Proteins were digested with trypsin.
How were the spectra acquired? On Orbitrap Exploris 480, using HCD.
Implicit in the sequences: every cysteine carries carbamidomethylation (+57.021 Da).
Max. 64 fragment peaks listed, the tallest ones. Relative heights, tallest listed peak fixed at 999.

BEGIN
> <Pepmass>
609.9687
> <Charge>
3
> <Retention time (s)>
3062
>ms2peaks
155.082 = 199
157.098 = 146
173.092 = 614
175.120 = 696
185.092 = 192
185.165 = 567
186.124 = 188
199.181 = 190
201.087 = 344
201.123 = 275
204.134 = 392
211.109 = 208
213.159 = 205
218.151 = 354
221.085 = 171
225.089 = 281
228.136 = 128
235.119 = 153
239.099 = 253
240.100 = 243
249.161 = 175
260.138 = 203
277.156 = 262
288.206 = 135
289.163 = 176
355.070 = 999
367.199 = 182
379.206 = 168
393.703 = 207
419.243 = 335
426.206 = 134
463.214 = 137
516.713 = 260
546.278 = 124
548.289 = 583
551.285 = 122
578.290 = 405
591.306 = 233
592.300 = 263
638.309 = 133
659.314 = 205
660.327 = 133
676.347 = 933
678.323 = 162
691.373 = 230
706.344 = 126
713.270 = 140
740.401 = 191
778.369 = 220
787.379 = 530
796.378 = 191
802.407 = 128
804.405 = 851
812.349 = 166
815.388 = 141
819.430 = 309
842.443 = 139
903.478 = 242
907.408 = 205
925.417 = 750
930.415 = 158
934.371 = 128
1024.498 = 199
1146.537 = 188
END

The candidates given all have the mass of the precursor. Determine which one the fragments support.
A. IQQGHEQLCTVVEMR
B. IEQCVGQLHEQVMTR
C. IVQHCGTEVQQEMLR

Choose C, IVQHCGTEVQQEMLR.

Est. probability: 0.99
Fragment assignments: 175.120 [y1+], 185.165 [a2+], 213.159 [b2+], 228.136 [internal VQ], 288.206 [y2+], 393.703 [y6-H2O++], 419.243 [y3+], 463.214 [b8++], 548.289 [y4+], 638.309 [b5+], 659.314 [y5-NH3+], 676.347 [y5+], 778.369 [b7-H2O+], 787.379 [y6-NH3+], 796.378 [b7+], 804.405 [y6+], 903.478 [y7+], 907.408 [b8-H2O+], 925.417 [b8+], 1024.498 [b9+]